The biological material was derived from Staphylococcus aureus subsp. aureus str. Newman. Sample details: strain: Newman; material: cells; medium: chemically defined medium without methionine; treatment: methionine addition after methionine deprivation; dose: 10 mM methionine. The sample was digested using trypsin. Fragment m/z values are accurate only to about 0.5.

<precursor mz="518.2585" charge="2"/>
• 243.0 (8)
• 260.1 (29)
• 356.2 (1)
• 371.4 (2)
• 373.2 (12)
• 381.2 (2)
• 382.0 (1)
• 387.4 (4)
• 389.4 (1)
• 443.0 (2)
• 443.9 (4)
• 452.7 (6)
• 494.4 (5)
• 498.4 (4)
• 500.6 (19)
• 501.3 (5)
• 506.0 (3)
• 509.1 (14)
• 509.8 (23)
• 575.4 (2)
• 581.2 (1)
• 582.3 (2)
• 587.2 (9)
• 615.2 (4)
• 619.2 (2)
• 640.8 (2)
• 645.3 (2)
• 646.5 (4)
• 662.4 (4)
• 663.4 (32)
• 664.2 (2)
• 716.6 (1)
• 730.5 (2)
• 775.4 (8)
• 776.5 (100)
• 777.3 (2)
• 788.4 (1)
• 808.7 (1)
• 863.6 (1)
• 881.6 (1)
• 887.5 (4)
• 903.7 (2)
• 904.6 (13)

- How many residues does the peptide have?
  Number of residues: 8.

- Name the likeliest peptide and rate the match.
  MQLFETMK[+8.0142] (confidence 0.99)

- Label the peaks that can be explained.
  {"b2-NH3": 243.0, "b2": 260.1, "b3": 373.2, "y3": 387.4, "y7-H2O^2": 443.9, "y7^2": 452.7, "y4-H2O": 498.4, "prec-H2O^2": 509.1, "y5-NH3": 646.5, "y5": 663.4, "y5 M+1": 664.2, "y6": 776.5, "y6 M+1": 777.3, "y7-NH3": 887.5, "y7": 904.6}

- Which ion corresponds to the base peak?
  Ion: y6. m/z: 776.5. Corresponds to the last 6 residues (LFETMK), charge 1+.

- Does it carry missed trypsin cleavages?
  The peptide contains none.